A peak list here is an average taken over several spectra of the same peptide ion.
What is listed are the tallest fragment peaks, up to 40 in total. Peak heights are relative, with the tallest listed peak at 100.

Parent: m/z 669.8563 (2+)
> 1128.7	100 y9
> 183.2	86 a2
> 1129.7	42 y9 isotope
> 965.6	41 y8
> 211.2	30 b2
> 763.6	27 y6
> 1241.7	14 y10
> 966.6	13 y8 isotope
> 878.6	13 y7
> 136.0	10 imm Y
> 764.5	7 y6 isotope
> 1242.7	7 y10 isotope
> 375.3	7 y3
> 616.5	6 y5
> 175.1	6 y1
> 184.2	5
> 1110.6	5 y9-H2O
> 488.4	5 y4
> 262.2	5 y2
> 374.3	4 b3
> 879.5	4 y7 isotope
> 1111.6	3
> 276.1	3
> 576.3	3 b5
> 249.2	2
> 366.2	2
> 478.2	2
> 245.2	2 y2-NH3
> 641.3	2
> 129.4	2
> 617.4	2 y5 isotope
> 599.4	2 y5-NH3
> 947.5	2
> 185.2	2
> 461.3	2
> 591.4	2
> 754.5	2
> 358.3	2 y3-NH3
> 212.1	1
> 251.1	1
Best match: PIYSDFQILSR [99%]
Theoretical neutral mass: 1337.6980 Da; Share of listed intensity explained: 93%; Bonds covered: 10 of 10; Stretches of unproven order: none

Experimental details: Source species: Zea mays. Which fragmentation method? HCD. The fragment scans are low resolution (about ±0.5 m/z).